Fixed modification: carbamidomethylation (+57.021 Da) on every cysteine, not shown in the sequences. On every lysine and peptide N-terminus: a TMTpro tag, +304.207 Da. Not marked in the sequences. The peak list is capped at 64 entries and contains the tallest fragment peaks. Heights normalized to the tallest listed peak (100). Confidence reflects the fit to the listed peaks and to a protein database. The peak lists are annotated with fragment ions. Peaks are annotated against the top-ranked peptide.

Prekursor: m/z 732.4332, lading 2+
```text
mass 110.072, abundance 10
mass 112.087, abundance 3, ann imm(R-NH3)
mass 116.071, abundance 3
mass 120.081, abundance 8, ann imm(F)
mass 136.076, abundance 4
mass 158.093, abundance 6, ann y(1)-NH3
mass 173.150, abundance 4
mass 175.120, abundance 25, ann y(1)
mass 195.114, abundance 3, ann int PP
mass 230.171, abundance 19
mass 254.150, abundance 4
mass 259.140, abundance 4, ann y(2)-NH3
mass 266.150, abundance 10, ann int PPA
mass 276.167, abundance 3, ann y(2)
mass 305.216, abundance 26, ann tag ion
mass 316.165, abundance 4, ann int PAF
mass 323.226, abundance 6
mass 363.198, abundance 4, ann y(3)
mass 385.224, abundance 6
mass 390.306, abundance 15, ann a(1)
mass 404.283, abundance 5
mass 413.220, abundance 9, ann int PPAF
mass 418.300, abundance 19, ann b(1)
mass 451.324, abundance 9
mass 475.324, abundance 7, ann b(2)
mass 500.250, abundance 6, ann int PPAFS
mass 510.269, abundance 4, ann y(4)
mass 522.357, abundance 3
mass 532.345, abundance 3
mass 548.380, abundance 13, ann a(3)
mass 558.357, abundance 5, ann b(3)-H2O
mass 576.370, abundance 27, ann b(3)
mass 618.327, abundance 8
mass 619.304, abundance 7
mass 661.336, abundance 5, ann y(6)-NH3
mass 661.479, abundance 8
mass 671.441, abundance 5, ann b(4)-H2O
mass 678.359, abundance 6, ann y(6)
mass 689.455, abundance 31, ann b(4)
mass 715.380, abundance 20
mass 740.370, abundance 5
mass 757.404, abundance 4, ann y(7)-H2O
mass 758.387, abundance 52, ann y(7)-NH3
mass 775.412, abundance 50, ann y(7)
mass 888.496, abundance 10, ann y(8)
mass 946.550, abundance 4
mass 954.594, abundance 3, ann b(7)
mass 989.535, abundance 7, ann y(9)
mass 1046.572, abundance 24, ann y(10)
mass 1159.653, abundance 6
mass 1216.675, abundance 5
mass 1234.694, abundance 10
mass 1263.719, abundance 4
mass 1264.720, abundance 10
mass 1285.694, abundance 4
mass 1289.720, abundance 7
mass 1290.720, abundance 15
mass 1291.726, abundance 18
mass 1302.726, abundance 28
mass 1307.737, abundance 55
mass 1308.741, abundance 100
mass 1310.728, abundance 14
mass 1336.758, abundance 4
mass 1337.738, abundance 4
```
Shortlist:
#1 LGTLPPAFSTR (very strong, 99%)
Theoretical neutral mass: 1462.8469 Da; Mass error: +3.4 ppm; Neutral mass: 1462.852 Da; Order not shown by the fragments: P6-A7

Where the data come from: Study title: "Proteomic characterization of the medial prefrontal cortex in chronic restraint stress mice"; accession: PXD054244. Biological source: Mus musculus. Sample conditions: material: medial prefrontal cortex. Proteins were proteolysed with trypsin. The mass spectrometer used for acquisition was Orbitrap Fusion Lumos.